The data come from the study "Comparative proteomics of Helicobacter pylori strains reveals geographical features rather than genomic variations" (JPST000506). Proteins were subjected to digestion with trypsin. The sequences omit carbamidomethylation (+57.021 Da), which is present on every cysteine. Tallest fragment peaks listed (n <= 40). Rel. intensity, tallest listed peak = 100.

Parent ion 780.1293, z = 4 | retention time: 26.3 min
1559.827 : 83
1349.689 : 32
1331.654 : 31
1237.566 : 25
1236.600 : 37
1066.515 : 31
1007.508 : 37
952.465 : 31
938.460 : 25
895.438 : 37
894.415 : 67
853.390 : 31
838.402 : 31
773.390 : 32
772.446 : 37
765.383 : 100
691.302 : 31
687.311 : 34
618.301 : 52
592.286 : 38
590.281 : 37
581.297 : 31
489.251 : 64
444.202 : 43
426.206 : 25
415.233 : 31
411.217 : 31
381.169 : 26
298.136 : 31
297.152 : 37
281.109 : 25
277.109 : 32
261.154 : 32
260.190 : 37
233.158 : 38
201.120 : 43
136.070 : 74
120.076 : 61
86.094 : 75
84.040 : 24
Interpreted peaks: y2 (260.190) | y4 (489.251) | y5 (618.301) | y6 (765.383) | y7 (894.415) | y8 (1007.508) | b2 (261.154) | b7 (838.402) | b8 (952.465) | b9 (1066.515) | y11-NH3 (1331.654) | b4-H2O (415.233) | a1 (120.076) | a2 (233.158) | internal TV (201.120) | internal ENTV (444.202) | Imm-L/I (86.094)
Matches:
- FLTAQNYNNIFENTVLNNLEFEDNLK | 90%
Mods: none | Elemental formula: C140H209N35O46 | Calculated monoisotopic mass: 3116.5091 Da | Precursor error: -6.7 ppm | Bonds covered: 10 of 25 | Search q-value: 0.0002 | Protein: DUF262 domain-containing protein (HGK51_04845, A0ABD7CCN1) | Location: 125-150 | Taxon: Helicobacter pylori